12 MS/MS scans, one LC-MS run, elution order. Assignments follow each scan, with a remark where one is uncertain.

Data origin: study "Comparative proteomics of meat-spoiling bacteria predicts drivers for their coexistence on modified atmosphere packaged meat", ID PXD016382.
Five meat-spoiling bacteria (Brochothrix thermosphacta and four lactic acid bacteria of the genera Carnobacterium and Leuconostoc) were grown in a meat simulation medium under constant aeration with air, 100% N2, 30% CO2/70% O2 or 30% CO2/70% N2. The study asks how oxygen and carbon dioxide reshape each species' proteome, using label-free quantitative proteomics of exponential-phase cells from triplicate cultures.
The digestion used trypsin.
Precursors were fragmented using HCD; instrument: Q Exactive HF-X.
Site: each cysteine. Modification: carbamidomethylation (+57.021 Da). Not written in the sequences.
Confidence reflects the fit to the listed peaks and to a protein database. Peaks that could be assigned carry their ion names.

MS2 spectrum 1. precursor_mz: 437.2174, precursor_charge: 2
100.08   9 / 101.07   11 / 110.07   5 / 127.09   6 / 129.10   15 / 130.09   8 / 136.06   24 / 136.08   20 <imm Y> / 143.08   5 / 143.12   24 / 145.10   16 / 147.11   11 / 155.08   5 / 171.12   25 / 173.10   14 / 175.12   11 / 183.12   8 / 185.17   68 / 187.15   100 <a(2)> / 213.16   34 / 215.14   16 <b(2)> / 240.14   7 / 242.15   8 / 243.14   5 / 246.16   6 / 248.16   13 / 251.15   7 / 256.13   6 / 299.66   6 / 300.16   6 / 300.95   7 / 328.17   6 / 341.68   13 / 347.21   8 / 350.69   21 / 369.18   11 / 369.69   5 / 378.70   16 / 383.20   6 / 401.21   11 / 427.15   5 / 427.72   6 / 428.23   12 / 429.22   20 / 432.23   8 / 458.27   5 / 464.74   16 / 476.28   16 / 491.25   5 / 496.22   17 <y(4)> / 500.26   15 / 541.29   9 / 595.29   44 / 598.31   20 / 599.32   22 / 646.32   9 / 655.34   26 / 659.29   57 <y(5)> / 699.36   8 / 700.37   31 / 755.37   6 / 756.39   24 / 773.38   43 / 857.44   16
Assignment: TLYSM[Oxidation]SR [fairly high]
Cleavages seen: 2 of 6

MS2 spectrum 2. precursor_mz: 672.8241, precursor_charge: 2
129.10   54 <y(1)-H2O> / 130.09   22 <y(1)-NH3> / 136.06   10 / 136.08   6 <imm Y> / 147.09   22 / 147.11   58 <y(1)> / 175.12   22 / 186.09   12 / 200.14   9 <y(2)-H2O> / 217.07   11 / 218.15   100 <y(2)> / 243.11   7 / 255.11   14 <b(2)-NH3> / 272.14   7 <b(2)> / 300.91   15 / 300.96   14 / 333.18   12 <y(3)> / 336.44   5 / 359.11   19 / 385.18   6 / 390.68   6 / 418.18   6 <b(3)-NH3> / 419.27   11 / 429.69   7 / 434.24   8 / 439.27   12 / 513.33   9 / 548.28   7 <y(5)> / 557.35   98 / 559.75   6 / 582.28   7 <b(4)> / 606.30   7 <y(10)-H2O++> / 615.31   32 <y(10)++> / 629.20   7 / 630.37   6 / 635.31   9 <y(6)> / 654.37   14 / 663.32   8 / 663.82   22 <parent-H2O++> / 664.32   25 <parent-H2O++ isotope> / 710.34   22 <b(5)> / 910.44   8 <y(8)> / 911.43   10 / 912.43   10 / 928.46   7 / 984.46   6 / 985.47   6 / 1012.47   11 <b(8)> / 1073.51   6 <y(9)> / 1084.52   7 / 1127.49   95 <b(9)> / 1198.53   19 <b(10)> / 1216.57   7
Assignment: DRYFQSNTDAK [high]
Cleavages seen: 9 of 10 | Source protein: Inosine-5'-monophosphate dehydrogenase (guaB, A0A1D2KFH5) | Taxon: Brochothrix thermosphacta

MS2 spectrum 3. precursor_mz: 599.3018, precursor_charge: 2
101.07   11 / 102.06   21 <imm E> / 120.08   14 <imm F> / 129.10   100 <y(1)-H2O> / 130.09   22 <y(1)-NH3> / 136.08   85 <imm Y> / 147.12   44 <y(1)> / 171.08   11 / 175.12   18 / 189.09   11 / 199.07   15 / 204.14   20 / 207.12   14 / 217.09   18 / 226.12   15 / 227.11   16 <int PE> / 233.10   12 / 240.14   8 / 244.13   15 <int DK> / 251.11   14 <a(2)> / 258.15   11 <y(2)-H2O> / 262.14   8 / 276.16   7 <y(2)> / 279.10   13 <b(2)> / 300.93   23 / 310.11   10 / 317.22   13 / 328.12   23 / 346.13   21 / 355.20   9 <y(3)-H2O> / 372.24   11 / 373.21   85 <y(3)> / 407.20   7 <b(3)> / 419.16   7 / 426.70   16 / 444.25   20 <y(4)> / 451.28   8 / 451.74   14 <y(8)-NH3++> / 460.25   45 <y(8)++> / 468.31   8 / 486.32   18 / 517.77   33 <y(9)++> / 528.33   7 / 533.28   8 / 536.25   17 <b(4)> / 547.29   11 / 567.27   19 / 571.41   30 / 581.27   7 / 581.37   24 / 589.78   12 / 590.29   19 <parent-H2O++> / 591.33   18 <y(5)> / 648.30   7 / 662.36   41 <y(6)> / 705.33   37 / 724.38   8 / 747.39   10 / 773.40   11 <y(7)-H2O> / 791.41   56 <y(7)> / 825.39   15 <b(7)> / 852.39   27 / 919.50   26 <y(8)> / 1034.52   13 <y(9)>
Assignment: YDKEAFAPEK [high]
Cleavages seen: 9 of 9 | Source protein: acetyl-CoA C-acetyltransferase (mevB, A0A1D2KQ86) | Taxon: Brochothrix thermosphacta

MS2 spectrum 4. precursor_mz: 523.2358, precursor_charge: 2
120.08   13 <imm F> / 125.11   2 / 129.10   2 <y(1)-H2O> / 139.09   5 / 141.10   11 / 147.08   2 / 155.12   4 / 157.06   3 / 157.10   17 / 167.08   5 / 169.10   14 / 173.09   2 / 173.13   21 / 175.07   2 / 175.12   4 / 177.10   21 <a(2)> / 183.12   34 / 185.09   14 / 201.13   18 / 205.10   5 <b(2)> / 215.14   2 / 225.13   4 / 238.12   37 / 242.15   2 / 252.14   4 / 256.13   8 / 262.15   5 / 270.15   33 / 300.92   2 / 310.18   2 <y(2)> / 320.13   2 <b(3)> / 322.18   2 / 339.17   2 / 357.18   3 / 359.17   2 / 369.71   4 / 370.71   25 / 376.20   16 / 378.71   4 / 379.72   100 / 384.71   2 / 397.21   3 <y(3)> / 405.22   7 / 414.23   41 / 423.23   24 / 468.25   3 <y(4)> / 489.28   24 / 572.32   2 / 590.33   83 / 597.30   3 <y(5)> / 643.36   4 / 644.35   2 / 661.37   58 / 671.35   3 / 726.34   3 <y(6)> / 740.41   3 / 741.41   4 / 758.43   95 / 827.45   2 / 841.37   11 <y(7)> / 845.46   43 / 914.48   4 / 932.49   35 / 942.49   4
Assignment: GFDEEASYK [fairly high]
Cleavages seen: 6 of 8 | Source protein: Serine hydroxymethyltransferase (glyA, A0A1D2KDI9) | Taxon: Brochothrix thermosphacta
Likely also present: LSSPATLNSR (2+, m/z 523.29): 175.12: y(1) | 201.13: b(2) | 262.15: y(2) | 376.20: y(3) | 489.28: y(4) | 590.33: y(5) | 661.37: y(6) | 758.43: y(7) | 845.46: y(8) | 932.49: y(9)

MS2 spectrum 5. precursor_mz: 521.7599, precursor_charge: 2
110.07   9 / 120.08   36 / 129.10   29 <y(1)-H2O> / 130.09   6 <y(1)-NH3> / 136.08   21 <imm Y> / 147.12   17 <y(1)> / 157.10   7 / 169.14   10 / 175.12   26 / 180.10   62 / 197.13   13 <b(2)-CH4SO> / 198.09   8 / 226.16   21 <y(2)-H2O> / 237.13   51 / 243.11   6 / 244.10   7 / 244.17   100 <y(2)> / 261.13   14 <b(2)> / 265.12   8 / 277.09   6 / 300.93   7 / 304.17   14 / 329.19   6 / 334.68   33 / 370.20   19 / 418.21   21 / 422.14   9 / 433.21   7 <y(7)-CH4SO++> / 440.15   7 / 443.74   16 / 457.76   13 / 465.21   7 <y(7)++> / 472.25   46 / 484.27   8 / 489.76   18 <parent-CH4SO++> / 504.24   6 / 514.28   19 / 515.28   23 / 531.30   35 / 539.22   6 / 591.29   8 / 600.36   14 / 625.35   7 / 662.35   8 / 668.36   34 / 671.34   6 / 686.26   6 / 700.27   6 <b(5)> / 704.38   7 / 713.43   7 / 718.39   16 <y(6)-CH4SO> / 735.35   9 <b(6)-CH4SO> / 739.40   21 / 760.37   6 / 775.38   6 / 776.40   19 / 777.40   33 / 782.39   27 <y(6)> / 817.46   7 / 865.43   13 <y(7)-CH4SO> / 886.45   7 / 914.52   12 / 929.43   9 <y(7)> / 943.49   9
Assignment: LM[Oxidation]EM[Oxidation]YVPK [high]
Cleavages seen: 5 of 7 | Source protein: Ribosome-binding ATPase YchF (engD, A0A1D2KFK5) | Taxon: Brochothrix thermosphacta
Likely also present: VGFAHLQDR (2+, m/z 521.78): 157.10: b(2) | 175.12: y(1) | 304.17: b(3) | 418.21: y(3) | 531.30: y(4) | 625.35: b(6) | 668.36: y(5) | 739.40: y(6) | 943.49: y(8)

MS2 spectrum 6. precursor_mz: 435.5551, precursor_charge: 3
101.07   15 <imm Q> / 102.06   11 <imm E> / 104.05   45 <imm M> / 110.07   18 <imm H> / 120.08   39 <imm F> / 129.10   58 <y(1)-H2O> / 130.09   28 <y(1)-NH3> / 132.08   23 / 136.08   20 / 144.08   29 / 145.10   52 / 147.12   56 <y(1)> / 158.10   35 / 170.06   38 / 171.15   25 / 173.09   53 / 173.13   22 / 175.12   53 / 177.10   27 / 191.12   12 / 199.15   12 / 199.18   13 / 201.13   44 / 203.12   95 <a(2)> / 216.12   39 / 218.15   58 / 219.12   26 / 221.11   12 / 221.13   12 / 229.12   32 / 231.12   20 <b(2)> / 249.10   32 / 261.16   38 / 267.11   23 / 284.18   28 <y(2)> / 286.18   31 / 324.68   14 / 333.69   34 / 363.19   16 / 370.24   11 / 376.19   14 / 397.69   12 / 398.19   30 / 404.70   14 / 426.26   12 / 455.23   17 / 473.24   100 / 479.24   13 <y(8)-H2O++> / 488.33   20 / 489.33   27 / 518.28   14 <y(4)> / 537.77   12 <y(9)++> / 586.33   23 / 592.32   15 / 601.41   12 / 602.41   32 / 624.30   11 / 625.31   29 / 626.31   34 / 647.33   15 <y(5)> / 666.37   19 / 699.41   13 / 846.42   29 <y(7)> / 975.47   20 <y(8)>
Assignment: MVVEAQESFHK [high]
Cleavages seen: 7 of 10 | Source protein: Glutamyl-tRNA reductase (hemA, A0A1D2KTM0) | Taxon: Brochothrix thermosphacta

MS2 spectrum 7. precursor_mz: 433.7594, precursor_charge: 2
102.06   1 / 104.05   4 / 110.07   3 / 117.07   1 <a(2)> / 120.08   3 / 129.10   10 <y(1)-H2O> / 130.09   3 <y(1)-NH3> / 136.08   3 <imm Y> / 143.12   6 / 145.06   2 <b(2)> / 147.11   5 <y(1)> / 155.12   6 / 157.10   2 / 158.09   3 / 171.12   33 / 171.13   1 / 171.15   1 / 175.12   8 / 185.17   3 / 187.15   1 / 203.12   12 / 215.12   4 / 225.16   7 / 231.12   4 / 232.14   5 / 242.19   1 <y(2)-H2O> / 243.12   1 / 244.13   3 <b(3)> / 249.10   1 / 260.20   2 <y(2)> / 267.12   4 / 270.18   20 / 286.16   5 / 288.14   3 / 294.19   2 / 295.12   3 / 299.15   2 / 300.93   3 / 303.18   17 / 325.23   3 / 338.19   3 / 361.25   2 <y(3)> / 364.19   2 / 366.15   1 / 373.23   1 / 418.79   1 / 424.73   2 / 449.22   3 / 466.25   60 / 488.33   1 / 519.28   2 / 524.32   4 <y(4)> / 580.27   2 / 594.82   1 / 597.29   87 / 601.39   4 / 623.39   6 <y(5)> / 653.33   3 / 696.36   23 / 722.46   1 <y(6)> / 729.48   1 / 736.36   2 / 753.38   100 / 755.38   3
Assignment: SGVVYTIK [fairly high]
Cleavages seen: 6 of 7 | Source protein: Putative hemin transport system permease protein HrtB (BTBSAS_10223, A0A1D2KZ04) | Taxon: Brochothrix thermosphacta

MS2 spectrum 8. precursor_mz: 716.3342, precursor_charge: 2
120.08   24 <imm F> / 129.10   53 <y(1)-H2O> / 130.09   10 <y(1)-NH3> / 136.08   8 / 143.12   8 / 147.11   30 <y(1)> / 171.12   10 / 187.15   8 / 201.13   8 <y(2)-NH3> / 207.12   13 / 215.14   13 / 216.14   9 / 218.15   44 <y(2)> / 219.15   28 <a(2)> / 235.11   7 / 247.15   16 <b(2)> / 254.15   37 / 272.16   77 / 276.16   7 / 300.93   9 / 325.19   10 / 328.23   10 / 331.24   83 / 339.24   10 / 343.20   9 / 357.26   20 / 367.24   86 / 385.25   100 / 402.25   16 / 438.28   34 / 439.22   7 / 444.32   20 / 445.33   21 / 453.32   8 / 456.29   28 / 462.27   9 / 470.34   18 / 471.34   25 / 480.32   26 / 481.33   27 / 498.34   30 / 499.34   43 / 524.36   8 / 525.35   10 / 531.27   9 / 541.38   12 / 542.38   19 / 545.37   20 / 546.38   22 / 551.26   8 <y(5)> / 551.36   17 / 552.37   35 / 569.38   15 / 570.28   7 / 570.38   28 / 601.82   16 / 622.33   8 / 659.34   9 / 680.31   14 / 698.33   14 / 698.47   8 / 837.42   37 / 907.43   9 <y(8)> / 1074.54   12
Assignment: FVMM[Oxidation]NIEGM[Oxidation]EAK [medium]; alternatively FVM[Oxidation]MNIEGM[Oxidation]EAK [very low]
Source protein: Valine--tRNA ligase (valS, A0A291C1F8) | Taxon: Brochothrix thermosphacta

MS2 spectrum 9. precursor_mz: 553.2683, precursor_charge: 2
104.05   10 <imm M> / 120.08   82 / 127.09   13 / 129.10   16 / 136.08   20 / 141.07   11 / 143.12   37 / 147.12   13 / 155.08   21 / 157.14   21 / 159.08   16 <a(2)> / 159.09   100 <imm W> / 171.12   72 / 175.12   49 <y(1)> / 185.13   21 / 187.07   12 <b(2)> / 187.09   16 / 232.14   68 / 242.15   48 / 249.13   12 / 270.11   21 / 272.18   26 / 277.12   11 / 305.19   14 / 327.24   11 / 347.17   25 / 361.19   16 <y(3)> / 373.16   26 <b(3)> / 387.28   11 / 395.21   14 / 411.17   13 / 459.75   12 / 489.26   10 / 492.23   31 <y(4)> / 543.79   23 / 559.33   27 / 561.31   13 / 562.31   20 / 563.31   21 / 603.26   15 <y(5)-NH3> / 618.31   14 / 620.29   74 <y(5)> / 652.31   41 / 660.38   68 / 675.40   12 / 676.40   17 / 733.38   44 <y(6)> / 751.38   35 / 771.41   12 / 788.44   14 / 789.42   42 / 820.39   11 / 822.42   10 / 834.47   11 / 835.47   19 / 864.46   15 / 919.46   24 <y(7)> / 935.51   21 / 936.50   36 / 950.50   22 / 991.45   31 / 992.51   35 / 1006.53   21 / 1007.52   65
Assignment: GEWIQMADR [high]
Cleavages seen: 6 of 8 | Source protein: DEAD-box ATP-dependent RNA helicase CshB (cshB, A0A1D2K914) | Taxon: Brochothrix thermosphacta
Likely also present: IGALVSMETGK (2+, m/z 553.31): 147.12: y(1) | 171.12: b(2) | 242.15: b(3) | 305.19: y(3) | 652.31: y(6) | 751.38: y(7) | 864.46: y(8) | 935.51: y(9)

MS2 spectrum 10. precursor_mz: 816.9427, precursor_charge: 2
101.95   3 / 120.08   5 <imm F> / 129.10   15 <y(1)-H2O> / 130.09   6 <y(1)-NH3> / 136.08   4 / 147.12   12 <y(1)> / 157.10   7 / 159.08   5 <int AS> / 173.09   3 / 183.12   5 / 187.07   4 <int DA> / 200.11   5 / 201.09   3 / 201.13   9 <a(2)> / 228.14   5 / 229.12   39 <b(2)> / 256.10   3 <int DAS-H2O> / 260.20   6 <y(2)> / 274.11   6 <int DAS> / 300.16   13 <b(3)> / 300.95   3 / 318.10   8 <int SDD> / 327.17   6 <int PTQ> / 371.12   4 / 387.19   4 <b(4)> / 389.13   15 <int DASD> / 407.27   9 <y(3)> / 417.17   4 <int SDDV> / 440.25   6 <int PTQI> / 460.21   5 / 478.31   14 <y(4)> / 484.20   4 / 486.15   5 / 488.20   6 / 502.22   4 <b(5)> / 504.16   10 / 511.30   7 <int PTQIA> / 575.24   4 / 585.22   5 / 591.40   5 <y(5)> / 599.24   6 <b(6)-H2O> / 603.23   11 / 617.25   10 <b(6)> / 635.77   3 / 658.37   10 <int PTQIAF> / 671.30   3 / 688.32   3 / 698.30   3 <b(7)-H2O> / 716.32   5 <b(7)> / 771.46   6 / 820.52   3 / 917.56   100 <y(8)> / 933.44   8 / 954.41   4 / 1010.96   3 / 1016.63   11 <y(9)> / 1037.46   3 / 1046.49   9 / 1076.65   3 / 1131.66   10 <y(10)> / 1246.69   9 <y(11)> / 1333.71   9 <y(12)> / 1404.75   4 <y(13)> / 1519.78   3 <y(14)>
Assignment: IDASDDVPTQIAFIK [high]
Cleavages seen: 12 of 14

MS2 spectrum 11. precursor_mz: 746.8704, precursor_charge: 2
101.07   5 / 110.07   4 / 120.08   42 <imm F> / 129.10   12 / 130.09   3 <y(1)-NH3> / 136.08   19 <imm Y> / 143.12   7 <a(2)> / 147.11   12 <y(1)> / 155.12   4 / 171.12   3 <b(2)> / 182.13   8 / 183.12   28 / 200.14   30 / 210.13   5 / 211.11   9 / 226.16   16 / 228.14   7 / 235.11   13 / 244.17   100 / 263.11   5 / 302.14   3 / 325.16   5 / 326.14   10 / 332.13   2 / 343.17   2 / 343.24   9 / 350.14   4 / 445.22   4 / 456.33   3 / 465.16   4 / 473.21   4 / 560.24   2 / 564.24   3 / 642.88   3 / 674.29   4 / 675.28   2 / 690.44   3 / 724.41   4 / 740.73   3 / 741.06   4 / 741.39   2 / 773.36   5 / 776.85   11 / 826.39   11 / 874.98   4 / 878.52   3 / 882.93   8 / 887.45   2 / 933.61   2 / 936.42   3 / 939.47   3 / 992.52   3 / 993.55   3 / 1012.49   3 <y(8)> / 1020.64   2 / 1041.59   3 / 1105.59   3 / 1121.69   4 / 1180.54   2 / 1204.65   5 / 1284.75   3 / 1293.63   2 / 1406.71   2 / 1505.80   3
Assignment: GIYFSMYELQNK [fairly high]
Cleavages seen: 3 of 11 | Source protein: ABC transporter ATP-binding protein (exp, A0A1D2LNV4) | Taxon: Brochothrix thermosphacta

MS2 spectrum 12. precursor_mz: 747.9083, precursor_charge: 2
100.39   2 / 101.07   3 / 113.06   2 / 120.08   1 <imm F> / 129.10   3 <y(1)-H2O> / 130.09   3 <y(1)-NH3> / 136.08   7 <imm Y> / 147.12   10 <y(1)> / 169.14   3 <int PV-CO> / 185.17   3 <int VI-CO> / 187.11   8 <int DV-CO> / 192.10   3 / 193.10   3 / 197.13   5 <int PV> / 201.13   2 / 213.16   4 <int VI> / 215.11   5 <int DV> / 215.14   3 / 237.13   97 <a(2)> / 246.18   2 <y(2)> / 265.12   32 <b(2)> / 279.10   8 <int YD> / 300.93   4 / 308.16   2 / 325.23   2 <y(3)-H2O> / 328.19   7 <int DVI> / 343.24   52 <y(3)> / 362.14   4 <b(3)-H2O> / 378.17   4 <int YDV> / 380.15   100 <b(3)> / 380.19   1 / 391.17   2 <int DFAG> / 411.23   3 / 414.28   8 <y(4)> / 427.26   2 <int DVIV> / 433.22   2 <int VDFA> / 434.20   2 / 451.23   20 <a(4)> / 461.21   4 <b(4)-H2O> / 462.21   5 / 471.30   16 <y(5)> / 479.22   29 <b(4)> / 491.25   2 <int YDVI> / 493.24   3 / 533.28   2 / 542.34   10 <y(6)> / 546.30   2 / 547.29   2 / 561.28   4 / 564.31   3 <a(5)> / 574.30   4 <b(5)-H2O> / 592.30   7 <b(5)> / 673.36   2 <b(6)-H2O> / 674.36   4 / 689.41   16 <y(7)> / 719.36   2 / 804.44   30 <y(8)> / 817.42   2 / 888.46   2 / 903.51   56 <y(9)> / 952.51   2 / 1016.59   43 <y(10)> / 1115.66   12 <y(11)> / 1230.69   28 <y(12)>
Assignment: TYDVIVDFAGAPVK [high]
Cleavages seen: 12 of 13 | Source protein: Serine protease (CNY62_05420, A0A1D2LMJ5) | Taxon: Brochothrix thermosphacta